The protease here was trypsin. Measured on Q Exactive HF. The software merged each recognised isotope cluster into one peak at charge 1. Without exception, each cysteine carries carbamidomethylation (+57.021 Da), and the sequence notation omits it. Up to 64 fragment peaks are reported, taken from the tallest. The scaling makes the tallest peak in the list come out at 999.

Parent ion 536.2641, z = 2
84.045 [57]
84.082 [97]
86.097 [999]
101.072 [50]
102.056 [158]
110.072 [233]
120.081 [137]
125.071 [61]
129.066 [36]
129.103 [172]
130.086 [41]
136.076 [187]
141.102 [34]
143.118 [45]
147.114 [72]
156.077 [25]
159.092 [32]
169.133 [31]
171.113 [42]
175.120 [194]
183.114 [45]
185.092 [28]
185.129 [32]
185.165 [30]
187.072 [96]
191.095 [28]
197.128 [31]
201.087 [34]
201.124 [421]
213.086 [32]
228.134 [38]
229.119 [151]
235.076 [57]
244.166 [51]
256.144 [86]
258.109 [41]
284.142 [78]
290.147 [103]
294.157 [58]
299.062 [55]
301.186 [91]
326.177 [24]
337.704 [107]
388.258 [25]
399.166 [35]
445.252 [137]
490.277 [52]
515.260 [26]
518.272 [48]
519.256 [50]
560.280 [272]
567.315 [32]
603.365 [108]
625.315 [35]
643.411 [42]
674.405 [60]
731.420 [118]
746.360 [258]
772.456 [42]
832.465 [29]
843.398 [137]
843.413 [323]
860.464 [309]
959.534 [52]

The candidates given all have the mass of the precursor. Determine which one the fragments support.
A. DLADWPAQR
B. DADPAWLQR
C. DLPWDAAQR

Answer: C, DLPWDAAQR. For the b and y ions, the match counts are 3 for A, 2 for B and 6 for C.

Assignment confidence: 99%
Explained peaks: 175.120 (y1), 445.252 (y4), 560.280 (y5), 746.360 (y6), 843.413 (y7), 229.119 (b2), 201.124 (a2), 187.072 (int. DA), 256.144 (int. PW-CO), 258.109 (int. DAA), 284.142 (int. PW), 399.166 (int. PWD), 84.045 (imm(Q-NH3)), 86.097 (imm(L/I)), 101.072 (imm(Q)), 159.092 (imm(W))